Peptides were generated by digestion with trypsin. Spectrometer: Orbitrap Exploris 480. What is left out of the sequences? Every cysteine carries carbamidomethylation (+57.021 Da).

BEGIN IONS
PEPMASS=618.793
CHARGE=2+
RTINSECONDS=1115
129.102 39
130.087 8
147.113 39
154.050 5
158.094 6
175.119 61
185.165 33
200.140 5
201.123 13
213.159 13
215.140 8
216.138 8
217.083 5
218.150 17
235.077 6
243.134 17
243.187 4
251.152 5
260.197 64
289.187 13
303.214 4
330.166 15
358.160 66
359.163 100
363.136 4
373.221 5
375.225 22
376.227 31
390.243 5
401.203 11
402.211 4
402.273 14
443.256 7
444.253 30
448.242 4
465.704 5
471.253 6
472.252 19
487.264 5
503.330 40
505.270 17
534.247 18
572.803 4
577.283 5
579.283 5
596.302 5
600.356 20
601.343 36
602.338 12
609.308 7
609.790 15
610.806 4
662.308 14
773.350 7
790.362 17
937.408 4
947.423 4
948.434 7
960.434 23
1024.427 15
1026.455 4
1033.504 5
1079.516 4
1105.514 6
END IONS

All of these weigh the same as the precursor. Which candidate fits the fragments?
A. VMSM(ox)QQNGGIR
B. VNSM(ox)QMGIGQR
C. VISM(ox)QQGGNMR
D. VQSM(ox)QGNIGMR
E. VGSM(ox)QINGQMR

Chosen: C (VISM(ox)QQGGNMR).

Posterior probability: 99%
Peak annotations:
158.09  y1-NH3
175.12  y1
185.17  a2
213.16  b2
534.25  y5
609.79  precursor-H2O^2
662.31  y6
773.35  y7-NH3
790.36  y7
937.41  y8
960.43  y9-CH4SO
1024.43  y9